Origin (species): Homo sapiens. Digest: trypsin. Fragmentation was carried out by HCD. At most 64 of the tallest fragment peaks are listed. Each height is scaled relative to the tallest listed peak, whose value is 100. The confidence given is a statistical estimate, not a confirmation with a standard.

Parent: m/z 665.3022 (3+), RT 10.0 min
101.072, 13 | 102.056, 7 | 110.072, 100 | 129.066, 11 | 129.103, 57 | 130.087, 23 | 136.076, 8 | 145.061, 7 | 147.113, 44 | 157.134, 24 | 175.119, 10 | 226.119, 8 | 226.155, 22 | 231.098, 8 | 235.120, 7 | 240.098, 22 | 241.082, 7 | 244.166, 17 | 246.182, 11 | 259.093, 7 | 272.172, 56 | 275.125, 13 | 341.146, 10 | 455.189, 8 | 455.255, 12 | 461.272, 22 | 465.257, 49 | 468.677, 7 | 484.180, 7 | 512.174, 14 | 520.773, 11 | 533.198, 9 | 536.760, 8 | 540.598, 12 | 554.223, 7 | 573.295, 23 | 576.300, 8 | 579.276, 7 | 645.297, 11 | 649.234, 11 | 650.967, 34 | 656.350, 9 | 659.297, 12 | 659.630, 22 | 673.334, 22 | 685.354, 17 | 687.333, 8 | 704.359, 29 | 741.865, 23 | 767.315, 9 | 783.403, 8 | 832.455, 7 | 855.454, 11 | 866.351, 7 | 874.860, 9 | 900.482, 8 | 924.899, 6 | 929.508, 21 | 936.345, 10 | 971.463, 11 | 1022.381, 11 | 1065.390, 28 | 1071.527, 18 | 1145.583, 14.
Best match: [Carbamyl]-TDDHHGTEEPKQDTNVK
Estimated confidence: 0.99
Formula: C80H124N26O34
Cleavages seen: 12 of 16
Source protein: Zinc finger protein 281 (ZNF281, Q9Y2X9)
Protein positions: 203-219
Organism: Homo sapiens
Neutral mass: 1992.885 Da
Residues whose order the peaks leave open: G6-E8, T14-N15
Marked peaks: Imm-Q (101.072); Imm-E (102.056); Imm-H (110.072); y1-H2O (129.103); y1-NH3 (130.087); b1 (145.061); y1 (147.113); int PK (226.155); int TE (231.098); int EE-H2O (241.082); y2 (246.182); int EE (259.093); int HH (275.125); y4 (461.272); y8 2+ (465.257); b8 2+ (468.677); a4 (484.180); b4 (512.174); y9-H2O 2+ (520.773); b9 2+ (533.198); y14 3+ (540.598); y5 (576.300); b5 (649.234); parent-H2O 3+ (659.297); parent-NH3 3+ (659.630); y12 2+ (673.334); y6-NH3 (687.333); y6 (704.359); y13 2+ (741.865); b13 2+ (767.315); y7 (832.455); b15-NH3 2+ (866.351); b15 2+ (874.860); y8 (929.508); b8 (936.345); b9 (1065.390)